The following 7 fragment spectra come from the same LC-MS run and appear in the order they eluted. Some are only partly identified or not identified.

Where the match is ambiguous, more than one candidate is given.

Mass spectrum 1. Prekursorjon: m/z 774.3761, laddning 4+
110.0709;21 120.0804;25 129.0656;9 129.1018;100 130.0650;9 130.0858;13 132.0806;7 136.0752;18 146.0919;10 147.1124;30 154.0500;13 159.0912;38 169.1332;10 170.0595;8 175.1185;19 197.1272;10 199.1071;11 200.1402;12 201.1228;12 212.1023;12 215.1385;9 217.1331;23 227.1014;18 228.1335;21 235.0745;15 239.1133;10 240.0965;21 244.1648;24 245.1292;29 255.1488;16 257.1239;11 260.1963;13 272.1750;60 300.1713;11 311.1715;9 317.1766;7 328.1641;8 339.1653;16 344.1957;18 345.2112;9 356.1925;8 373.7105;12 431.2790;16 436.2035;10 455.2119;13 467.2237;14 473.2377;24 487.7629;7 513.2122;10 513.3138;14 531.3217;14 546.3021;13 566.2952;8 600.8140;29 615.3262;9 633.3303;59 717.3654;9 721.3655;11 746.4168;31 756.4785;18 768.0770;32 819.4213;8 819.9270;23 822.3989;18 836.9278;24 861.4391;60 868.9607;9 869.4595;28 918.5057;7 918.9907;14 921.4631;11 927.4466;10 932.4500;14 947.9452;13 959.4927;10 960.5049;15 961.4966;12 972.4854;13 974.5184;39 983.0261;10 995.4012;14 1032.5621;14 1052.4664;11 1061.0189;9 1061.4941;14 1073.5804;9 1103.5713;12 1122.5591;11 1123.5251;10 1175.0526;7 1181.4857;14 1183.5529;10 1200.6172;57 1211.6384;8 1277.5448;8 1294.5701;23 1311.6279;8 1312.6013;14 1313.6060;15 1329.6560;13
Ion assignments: 175.1185 y1+ | 431.2790 y3+ | 546.3021 y4+ | 633.3303 y5+ | 746.4168 y6+ | 373.7105 y6++ | 861.4391 y7+ | 974.5184 y8+ | 487.7629 y8++ | 1103.5713 y9+ | 1200.6172 y10+ | 600.8140 y10++ | 1329.6560 y11+ | 836.9278 y14++ | 932.4500 y24+++ | 300.1713 b2+ | 1181.4857 b10+ | 1294.5701 b11+ | 947.9452 b16++ | 1175.0526 b20++ | 615.3262 y5-H2O+ | 1277.5448 b11-NH3+ | 272.1750 a2+ | 344.1957 internal PFV | 356.1925 internal INAG | 455.2119 internal VEPE | 473.2377 internal PFVE | 110.0709 immonium H | 120.0804 immonium F | 159.0912 immonium W
Interpretation: WINAGHEEDELKPFVEPELDISDQKR
How sure: 0.90

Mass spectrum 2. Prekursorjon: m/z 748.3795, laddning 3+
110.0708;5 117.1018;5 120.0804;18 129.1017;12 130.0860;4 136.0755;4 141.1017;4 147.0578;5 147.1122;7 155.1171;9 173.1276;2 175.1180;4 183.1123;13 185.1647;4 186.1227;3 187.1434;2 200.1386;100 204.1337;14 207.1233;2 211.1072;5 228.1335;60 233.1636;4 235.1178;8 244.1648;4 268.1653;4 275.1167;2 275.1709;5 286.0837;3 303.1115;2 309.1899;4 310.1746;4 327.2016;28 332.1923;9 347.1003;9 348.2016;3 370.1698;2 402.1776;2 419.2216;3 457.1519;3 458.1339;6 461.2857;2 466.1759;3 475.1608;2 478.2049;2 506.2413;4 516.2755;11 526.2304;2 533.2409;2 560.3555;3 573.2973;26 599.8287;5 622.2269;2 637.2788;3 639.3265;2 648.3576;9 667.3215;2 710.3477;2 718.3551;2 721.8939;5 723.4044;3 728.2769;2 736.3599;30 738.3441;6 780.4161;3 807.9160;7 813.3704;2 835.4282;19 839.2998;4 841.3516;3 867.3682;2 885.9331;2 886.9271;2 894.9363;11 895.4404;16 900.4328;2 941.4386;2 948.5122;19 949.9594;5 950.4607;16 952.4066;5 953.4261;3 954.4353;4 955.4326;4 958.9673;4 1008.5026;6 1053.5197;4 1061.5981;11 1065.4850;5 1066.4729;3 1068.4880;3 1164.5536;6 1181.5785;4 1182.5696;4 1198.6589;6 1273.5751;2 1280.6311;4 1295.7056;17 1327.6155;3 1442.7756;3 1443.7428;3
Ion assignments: 147.1122 y1+ | 204.1337 y2+ | 275.1709 y3+ | 332.1923 y4+ | 419.2216 y5+ | 516.2755 y6+ | 573.2973 y7+ | 736.3599 y8+ | 835.4282 y9+ | 948.5122 y10+ | 1061.5981 y11+ | 1198.6589 y12+ | 599.8287 y12++ | 1295.7056 y13+ | 648.3576 y13++ | 1442.7756 y14+ | 721.8939 y14++ | 807.9160 y16++ | 894.9363 y17++ | 958.9673 y18++ | 1008.5026 y19++ | 228.1335 b2+ | 327.2016 b3+ | 129.1017 y1-H2O+ | 130.0860 y1-NH3+ | 186.1227 y2-H2O+ | 718.3551 y8-H2O+ | 885.9331 y17-H2O++ | 949.9594 y18-H2O++ | 950.4607 y18-NH3++ | 211.1072 b2-NH3+ | 309.1899 b3-H2O+ | 310.1746 b3-NH3+ | 200.1386 a2+ | 207.1233 internal PH-CO | 235.1178 internal PH | 275.1167 internal QC[+71.0371]-CO | 303.1115 internal QC[+71.0371] | 347.1003 internal C[+71.0371]GD | 348.2016 internal PHL | 370.1698 internal PSGAG | 402.1776 internal VQC[+71.0371] | 461.2857 internal PHLL | 475.1608 internal QC[+71.0371]GD | 560.3555 internal PHLLV | 110.0708 immonium H | 120.0804 immonium F | 136.0755 immonium Y | 895.4404 y17++ 13C
Interpretation: NLVQC[+71.0371]GDFPHLLVYGPSGAGK
How sure: 0.90

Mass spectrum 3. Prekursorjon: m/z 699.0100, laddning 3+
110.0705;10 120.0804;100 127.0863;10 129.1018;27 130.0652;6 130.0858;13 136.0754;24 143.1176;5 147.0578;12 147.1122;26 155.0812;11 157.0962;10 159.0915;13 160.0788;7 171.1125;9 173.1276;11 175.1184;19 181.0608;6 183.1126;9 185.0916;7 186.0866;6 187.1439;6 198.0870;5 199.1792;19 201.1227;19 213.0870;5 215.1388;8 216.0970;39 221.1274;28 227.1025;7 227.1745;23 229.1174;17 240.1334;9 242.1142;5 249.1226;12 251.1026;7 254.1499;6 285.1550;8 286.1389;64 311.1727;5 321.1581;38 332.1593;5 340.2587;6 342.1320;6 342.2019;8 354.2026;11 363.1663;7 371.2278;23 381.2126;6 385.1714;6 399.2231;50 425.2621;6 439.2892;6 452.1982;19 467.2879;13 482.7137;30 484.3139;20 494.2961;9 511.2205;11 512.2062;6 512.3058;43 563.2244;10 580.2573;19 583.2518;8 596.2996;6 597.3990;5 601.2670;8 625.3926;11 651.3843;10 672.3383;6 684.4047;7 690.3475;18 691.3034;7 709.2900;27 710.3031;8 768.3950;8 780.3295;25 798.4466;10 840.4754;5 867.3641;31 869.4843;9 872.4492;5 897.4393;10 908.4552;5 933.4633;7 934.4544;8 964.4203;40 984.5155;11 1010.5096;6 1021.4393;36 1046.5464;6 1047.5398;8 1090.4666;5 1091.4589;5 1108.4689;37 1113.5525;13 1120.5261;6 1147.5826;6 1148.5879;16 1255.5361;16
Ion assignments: 147.1122 y1+ | 321.1581 y2+ | 452.1982 y3+ | 580.2573 y4+ | 709.2900 y5+ | 780.3295 y6+ | 867.3641 y7+ | 964.4203 y8+ | 482.7137 y8++ | 1021.4393 y9+ | 511.2205 y9++ | 1108.4689 y10+ | 1255.5361 y11+ | 171.1125 b2+ | 286.1389 b3+ | 399.2231 b4+ | 512.3058 b5+ | 625.3926 b6+ | 840.4754 b8+ | 129.1018 y1-H2O+ | 130.0858 y1-NH3+ | 563.2244 y4-NH3+ | 1090.4666 y10-H2O+ | 1091.4589 y10-NH3+ | 381.2126 b4-H2O+ | 494.2961 b5-H2O+ | 143.1176 a2+ | 371.2278 a4+ | 484.3139 a5+ | 597.3990 a6+ | 127.0863 internal GP-CO | 155.0812 internal GP | 157.0962 internal PS-CO | 173.1276 internal IS-CO | 183.1126 internal IS-H2O | 185.0916 internal PS | 198.0870 internal SQ-H2O | 199.1792 internal LL-CO | 201.1227 internal IS | 216.0970 internal SQ | 227.1745 internal LL | 229.1174 internal DL | 242.1142 internal SGP | 340.2587 internal LLI | 342.2019 internal DLL | 363.1663 internal SQF | 385.1714 internal PSAE | 120.0804 immonium F
Interpretation: LGDLLISQFSGPSAEQMC[+71.0371]K
How sure: 0.90

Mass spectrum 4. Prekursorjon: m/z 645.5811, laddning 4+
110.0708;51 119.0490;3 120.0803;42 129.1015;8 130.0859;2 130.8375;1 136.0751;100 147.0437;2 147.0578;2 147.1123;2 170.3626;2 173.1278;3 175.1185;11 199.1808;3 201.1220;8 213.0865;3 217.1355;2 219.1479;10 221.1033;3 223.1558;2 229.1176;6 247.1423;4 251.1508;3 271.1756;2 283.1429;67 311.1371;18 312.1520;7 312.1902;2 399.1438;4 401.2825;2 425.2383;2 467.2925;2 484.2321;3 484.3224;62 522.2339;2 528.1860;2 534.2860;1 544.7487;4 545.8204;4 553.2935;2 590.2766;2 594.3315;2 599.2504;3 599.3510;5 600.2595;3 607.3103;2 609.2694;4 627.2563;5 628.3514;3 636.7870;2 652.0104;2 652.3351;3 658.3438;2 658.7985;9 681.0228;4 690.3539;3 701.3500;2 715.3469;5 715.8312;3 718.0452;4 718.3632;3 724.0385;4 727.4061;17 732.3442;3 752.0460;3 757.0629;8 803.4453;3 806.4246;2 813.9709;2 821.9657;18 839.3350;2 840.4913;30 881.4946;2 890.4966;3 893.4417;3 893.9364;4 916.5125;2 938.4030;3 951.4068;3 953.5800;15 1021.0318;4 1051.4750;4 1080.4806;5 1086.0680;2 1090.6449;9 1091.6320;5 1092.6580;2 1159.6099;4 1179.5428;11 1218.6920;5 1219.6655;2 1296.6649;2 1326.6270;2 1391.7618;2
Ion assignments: 175.1185 y1+ | 484.3224 y4+ | 599.3510 y5+ | 727.4061 y6+ | 840.4913 y7+ | 953.5800 y8+ | 1090.6449 y9+ | 545.8204 y9++ | 1218.6920 y10+ | 821.9657 y14++ | 890.4966 y15++ | 652.0104 y16+++ | 1021.0318 y17++ | 681.0228 y17+++ | 724.0385 y18+++ | 757.0629 y19+++ | 311.1371 b2+ | 271.1756 y2-NH3+ | 467.2925 y4-NH3+ | 881.4946 y15-H2O++ | 283.1429 a2+ | 201.1220 internal VE-CO | 213.0865 internal PD | 219.1479 internal FV-CO | 223.1558 internal HL-CO | 229.1176 internal VE | 247.1423 internal FV | 251.1508 internal HL | 312.1520 internal PDV | 399.1438 internal SC[+71.0371]H | 425.2383 internal PDVI | 528.1860 internal ESC[+71.0371]H | 553.2935 internal PDVIQ | 690.3539 internal PDVIQH | 110.0708 immonium H | 120.0803 immonium F | 136.0751 immonium Y
Interpretation: YFVESC[+71.0371]HPDVIQHLLQDPVIR
How sure: 0.90

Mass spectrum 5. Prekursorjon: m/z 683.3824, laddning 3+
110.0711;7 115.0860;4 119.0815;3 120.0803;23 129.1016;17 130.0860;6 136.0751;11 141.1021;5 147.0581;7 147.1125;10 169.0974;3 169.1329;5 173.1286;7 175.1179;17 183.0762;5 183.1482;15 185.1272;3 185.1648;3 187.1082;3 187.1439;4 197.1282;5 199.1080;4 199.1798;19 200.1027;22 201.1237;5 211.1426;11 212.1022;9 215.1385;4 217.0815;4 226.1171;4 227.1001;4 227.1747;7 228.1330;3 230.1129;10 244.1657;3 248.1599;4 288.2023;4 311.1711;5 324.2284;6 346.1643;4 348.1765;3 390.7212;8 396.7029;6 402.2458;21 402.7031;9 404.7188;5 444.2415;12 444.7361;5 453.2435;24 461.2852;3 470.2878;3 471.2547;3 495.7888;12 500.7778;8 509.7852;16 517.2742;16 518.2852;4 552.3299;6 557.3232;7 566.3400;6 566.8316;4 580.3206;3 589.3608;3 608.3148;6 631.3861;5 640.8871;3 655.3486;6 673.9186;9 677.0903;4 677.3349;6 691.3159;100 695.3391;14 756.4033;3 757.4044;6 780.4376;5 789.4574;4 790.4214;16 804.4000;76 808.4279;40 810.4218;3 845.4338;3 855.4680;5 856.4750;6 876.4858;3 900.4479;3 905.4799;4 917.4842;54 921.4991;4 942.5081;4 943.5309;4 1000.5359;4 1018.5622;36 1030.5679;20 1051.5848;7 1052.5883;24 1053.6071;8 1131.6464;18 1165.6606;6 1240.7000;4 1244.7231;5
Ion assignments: 175.1179 y1+ | 288.2023 y2+ | 402.2458 y3+ | 517.2742 y4+ | 691.3159 y5+ | 346.1643 y5++ | 804.4000 y6+ | 402.7031 y6++ | 917.4842 y7+ | 1030.5679 y8+ | 1240.7000 y10+ | 230.1129 b2+ | 471.2547 b4+ | 608.3148 b5+ | 695.3391 b6+ | 348.1765 b6++ | 808.4279 b7+ | 404.7188 b7++ | 905.4799 b8+ | 453.2435 b8++ | 1018.5622 b9+ | 509.7852 b9++ | 1131.6464 b10+ | 1244.7231 b11+ | 900.4479 y7-NH3+ | 780.4376 y13-H2O++ | 212.1022 b2-H2O+ | 677.3349 b6-H2O+ | 790.4214 b7-H2O+ | 444.2415 b8-H2O++ | 444.7361 b8-NH3++ | 500.7778 b9-H2O++ | 557.3232 b10-H2O++ | 580.3206 a5+ | 173.1286 internal SL-CO | 183.1482 internal LP-CO | 199.1798 internal LL-CO | 201.1237 internal SL | 211.1426 internal LP | 227.1747 internal LL | 228.1330 internal NL | 324.2284 internal LPL | 110.0711 immonium H
Interpretation: TQLQHSLPLLLIC[+71.0371]DNLR
How sure: 0.90

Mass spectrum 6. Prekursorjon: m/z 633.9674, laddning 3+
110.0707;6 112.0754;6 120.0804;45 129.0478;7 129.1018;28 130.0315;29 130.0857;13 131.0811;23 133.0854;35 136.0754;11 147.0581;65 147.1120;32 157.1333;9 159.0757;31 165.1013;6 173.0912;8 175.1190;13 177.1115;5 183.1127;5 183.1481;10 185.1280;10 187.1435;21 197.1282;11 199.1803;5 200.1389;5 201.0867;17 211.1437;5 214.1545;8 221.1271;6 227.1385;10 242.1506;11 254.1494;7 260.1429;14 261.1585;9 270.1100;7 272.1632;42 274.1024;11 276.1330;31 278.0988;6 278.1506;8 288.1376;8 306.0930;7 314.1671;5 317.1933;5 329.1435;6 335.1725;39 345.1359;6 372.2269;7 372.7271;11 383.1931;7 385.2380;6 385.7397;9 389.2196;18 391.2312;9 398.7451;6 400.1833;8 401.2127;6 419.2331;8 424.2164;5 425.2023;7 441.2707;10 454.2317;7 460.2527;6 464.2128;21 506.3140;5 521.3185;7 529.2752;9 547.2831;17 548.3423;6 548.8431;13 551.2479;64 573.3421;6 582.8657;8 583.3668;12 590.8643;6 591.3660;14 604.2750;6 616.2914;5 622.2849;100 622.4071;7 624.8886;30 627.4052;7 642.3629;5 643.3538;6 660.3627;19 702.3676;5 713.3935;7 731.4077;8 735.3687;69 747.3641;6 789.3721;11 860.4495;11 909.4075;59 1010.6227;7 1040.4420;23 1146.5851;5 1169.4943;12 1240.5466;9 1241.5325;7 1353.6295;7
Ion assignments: 147.1120 y1+ | 278.1506 y2+ | 335.1725 y3+ | 464.2128 y4+ | 551.2479 y5+ | 276.1330 y5++ | 622.2849 y6+ | 735.3687 y7+ | 909.4075 y8+ | 1040.4420 y9+ | 1169.4943 y10+ | 1240.5466 y11+ | 1353.6295 y12+ | 159.0757 b2+ | 272.1632 b3+ | 419.2331 b4+ | 547.2831 b5+ | 660.3627 b6+ | 731.4077 b7+ | 860.4495 b8+ | 129.1018 y1-H2O+ | 130.0857 y1-NH3+ | 260.1429 y2-H2O+ | 604.2750 y6-H2O+ | 254.1494 b3-H2O+ | 401.2127 b4-H2O+ | 529.2752 b5-H2O+ | 642.3629 b6-H2O+ | 643.3538 b6-NH3+ | 713.3935 b7-H2O+ | 131.0811 a2+ | 391.2312 a4+ | 157.1333 internal AL-CO | 173.0912 internal AE-CO | 185.1280 internal AL | 201.0867 internal AE | 214.1545 internal QL-CO | 242.1506 internal QL | 261.1585 internal LF | 274.1024 internal SEG | 278.0988 internal MC[+71.0371]-CO | 288.1376 internal C[+71.0371]L | 306.0930 internal MC[+71.0371] | 314.1671 internal LAE | 389.2196 internal LFQ | 460.2527 internal ALFQ | 120.0804 immonium F
Interpretation: SALFQLAEMC[+71.0371]LASEGMK
How sure: 0.90

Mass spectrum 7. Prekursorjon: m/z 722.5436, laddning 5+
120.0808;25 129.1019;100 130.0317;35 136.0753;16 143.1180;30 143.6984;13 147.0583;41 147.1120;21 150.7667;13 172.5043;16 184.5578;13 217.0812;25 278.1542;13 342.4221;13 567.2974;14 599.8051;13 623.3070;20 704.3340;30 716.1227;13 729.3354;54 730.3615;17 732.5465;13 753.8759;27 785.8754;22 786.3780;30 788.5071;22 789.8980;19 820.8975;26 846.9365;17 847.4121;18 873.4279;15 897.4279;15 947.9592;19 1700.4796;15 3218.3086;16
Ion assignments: 147.1120 y1+ | 278.1542 y2+ | 788.5071 y7+ | 704.3340 y12++ | 753.8759 y13++ | 897.4279 y16++ | 729.3354 b13++ | 785.8754 b14++ | 129.1019 y1-H2O+ | 143.1180 a2+ | 786.3780 b14++ 13C
Interpretation: GIKPQKDPDM[+15.9949]AMEIC[+71.0371]ATDAVDDMEEGLKVLMK
How sure: 0.50
Alternative assignments: GIKPQKDPDMAM[+15.9949]EIC[+71.0371]ATDAVDDMEEGLKVLMK (confidence 0.40)
Localization is not certain.

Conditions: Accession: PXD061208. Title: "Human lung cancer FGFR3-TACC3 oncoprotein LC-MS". Organism(s): Homo sapiens. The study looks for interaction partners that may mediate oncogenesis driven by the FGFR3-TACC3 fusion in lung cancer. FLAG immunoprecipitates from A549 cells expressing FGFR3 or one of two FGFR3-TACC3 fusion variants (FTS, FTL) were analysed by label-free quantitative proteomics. Experimental condition: strain: A549; material: cell lysate immunoprecipitate; genotype: FGFR3 overexpression; extract: anti-FLAG immunoprecipitation. Digestion of the proteins employed trypsin. MS2 spectra: HCD, acquired on Orbitrap Exploris 480.